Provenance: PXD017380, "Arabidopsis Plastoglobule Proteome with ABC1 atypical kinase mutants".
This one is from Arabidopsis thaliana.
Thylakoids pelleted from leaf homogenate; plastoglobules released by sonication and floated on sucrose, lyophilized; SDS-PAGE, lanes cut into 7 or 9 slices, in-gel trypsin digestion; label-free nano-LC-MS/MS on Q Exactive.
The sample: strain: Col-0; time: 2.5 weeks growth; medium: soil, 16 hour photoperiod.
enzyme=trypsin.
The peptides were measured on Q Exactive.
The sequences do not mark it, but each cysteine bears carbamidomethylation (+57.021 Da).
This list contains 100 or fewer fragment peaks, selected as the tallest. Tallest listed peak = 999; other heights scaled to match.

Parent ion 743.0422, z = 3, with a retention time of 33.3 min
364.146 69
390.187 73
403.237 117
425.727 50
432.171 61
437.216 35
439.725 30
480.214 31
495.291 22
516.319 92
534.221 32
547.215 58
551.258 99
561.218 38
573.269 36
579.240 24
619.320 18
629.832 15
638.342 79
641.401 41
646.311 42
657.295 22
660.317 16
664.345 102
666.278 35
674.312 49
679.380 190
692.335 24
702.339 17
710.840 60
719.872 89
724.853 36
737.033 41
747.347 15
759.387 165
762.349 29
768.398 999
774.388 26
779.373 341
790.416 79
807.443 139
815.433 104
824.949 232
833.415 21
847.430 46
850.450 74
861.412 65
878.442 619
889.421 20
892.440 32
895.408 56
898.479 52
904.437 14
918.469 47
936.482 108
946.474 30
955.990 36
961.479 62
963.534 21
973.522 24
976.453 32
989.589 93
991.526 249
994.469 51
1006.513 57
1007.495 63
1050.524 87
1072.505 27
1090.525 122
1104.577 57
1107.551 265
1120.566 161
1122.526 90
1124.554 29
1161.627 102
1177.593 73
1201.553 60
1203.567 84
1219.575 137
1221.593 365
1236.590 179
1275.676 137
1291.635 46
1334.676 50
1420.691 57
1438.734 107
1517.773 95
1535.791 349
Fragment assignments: no assignments
Likeliest peptide: no reliable match